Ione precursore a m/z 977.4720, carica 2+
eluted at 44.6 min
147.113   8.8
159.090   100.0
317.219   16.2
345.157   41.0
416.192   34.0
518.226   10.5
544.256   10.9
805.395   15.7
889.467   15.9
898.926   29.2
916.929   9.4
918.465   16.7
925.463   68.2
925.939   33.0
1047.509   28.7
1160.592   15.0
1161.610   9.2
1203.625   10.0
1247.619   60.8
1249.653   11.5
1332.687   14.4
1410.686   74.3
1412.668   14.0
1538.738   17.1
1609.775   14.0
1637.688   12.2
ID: SAWAQYSIESENRDGLK
How sure: 99%
Could also be: none in contention
Modified residues: none | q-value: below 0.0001 | From protein: DegT/DnrJ/EryC1/StrS family protein (BruAb1_1588, Q57BS1) | Residues: 285-301 | Species: Brucella abortus | Measured neutral mass: 1952.929 Da | Order not fixed by the main ion series: S1-W3, S10-D14, G15-L16
Fragment ions: 147.113 is y1; 317.219 is y3; 918.465 is y8; 1047.509 is y9; 1160.592 is y10; 1247.619 is y11; 1410.686 is y12; 1538.738 is y13; 1609.775 is y14; 805.395 is y14^2+; 345.157 is b3; 416.192 is b4; 544.256 is b5; 159.090 is immonium W

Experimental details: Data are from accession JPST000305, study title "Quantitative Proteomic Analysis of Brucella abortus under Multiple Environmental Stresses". The sample was prepared from Brucella abortus. Conditions of this sample: strain: 104-M; material: cells. Proteins were proteolysed with trypsin. The mass spectrometer used for acquisition was Q Exactive.